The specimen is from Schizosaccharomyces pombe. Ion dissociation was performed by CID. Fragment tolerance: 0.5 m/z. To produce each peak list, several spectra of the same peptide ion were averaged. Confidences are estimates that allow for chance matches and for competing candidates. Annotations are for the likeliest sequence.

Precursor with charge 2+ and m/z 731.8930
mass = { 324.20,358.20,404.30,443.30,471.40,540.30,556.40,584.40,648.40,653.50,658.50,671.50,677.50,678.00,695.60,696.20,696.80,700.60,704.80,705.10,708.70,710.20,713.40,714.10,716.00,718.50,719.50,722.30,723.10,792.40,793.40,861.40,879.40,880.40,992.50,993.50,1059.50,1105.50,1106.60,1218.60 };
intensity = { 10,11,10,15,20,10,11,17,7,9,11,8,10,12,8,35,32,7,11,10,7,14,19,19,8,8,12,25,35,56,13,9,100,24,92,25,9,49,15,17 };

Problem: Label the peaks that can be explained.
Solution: y4 (404.30); y6 +ED (648.40); y8 +GS (792.40); y9 +S (879.40); y10 +I (992.50); y11 +I (1105.50); y12 +I (1218.60); y13^2 +P (658.50); b3 +FPI (358.20); b4 +I (471.40); b5 +I (584.40); b6 +S (671.50); b10 (1059.50); y7-NH3 (718.50); y9-H2O (861.40); b6-H2O (653.50); a4 (443.30); a5 (556.40); p-H2O^2 (723.10); y8 isotope (793.40); y9 isotope (880.40); y10 isotope (993.50); y11 isotope (1106.60)

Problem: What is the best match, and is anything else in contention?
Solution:
1. FPIIISGSEDGTVK: near certain

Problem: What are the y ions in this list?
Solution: y4, y6, y8, y9, y10, y11, y12 and y13.

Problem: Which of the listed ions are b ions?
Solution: b3, b4, b5, b6 and b10.

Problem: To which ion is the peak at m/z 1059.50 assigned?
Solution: The ion b10 gives the peak at m/z 1059.50; it corresponds to the first 10 residues (FPIIISGSED), charge 1+.